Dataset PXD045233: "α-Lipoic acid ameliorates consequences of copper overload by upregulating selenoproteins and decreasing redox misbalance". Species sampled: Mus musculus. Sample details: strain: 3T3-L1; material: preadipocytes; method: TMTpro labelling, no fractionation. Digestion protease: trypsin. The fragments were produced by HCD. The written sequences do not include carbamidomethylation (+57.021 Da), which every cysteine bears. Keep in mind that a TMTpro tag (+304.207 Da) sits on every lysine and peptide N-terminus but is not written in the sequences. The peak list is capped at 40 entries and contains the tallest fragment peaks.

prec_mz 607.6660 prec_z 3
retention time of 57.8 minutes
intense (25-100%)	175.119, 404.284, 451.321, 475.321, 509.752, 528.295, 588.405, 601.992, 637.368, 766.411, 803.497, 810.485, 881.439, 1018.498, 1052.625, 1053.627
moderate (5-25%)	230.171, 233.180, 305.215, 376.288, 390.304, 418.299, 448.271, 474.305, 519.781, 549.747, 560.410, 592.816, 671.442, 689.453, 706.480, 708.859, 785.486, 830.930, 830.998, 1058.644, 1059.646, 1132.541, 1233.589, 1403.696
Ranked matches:
1. IGITNHDEYSLVR - 0.99
Modifications: only the fixed ones; Error: +0.5 ppm; Intensity explained: 69%; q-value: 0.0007; Protein match: Talin-1 (Tln1, P26039); Protein positions: 119-131; Organism: Mus musculus; Order taken from the database: S10-V12
Assignments: 175.12 [y1], 474.31 [y4], 637.37 [y5], 766.41 [y6], 881.44 [y7], 1018.50 [y8], 509.75 [y8^2], 1132.54 [y9], 1233.59 [y10], 1403.70 [y12], 418.30 [b1], 475.32 [b2], 588.41 [b3], 689.45 [b4], 803.50 [b5], 528.30 [b7^2], 592.82 [b8^2], 671.44 [b4-H2O], 785.49 [b5-H2O], 519.78 [b7-NH3^2], 708.86 [b10-H2O^2], 390.30 [a1], 560.41 [a3], 601.99 [prec-NH3^3], 305.22 [intact tag]